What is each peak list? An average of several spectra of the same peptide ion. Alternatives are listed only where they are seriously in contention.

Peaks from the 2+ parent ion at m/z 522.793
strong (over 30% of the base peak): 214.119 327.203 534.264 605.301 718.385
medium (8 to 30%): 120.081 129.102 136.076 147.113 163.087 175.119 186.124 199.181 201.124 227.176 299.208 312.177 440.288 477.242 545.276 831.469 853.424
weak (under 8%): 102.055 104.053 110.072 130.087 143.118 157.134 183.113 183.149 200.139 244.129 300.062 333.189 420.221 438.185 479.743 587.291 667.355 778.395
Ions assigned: y7 605.301, b2 214.119, b3 327.203, y6 534.264, y8 718.385, b4 440.288, a2 186.124, y1 175.119, a3 299.208, y9 831.469, y5 477.242, internal II-CO 199.181, internal II 227.176, y4 420.221, y3 333.189, y7-H2O 587.291
Peptide matches:
- (+43.01)-GIILAGGSGTR: firm, 99%
Chemical formula: C43H77N15O15
Calculated mass: 1043.5724 Da
Order not shown by the fragments: G1-I2, G9-T10

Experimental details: The specimen is from Escherichia coli. For these spectra the fragmentation method was HCD.